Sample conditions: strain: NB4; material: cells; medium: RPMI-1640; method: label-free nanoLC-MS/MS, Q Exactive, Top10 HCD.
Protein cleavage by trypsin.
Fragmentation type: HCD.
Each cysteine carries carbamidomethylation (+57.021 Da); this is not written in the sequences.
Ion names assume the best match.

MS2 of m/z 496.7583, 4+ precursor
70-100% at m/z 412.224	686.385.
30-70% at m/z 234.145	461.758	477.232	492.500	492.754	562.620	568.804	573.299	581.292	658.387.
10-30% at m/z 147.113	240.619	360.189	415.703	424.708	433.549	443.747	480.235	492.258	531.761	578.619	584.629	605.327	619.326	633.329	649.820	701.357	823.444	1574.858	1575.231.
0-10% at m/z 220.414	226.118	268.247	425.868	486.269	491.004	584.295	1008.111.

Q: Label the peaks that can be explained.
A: 147.11 = y1, 234.15 = y2, 360.19 = y6++, 412.22 = b7++, 415.70 = y7-H2O++, 424.71 = y7++, 433.55 = y11+++, 461.76 = b8++, 477.23 = y4, 486.27 = b4, 492.26 = prec-H2O++++, 492.50 = prec-NH3++++, 492.75 = prec-NH3++++ isotope, 531.76 = y9++, 568.80 = b10++, 573.30 = b5, 581.29 = y10++, 584.30 = b15+++, 584.63 = b15+++ isotope, 605.33 = y5, 633.33 = b11++, 649.82 = y11++, 658.39 = a6, 686.39 = b6, 701.36 = y6-H2O, 823.44 = b7

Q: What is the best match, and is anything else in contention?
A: RLSESLHVVDENKNESK (prob. 0.99)

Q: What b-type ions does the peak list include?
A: b4, b5, b6, b7, b8, b10, b11 and b15.

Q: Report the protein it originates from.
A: Biorientation of chromosomes in cell division protein 1-like 1 (BOD1L1, Q8NFC6), residues 633 to 649.